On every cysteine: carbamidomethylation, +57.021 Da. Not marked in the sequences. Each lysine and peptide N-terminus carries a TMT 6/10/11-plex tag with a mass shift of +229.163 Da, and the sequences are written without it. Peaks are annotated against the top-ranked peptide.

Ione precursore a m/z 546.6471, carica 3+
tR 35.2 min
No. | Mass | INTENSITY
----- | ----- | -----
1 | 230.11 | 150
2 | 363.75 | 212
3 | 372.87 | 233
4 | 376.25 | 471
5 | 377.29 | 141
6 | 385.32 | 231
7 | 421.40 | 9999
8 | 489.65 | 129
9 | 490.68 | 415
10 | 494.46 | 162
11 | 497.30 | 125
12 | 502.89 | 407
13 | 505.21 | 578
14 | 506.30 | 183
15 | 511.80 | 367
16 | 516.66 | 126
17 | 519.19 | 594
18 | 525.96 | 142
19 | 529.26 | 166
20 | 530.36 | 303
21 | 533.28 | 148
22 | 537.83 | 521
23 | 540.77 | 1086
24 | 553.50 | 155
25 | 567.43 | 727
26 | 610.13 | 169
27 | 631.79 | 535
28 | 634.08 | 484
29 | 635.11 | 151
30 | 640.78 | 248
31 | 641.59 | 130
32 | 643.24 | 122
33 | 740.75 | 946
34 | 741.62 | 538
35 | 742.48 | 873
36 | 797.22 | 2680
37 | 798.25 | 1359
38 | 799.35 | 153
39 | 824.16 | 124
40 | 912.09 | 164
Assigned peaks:
  376.25 y1
  505.21 y2
  634.08 y3
  797.22 y4
  363.75 b4^2+
  421.40 b5^2+
  502.89 b6^2+
  567.43 b7^2+
  631.79 b8^2+
  540.77 p-18^3+
  377.29 y1 13C
  506.30 y2 13C
  635.11 y3 13C
  798.25 y4 13C
Interpretation: RQLVDYEEK
Est. probability: 99%
Competing matches: nothing close
Monoisotopic mass: 1636.9190 Da | Share of listed intensity explained: 72% | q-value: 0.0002 | Protein match: Vacuolar protein sorting-associated protein 53 homolog (Vps53, Q8CCB4) | Protein positions: 293-301 | Order taken from the database: R1-V4

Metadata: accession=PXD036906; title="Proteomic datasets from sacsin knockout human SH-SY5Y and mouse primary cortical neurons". The sample under study is from Mus musculus. Cleavage enzyme: trypsin. The data were collected using CID fragmentation. Fragments were measured at unit resolution, so match them within 0.5 m/z.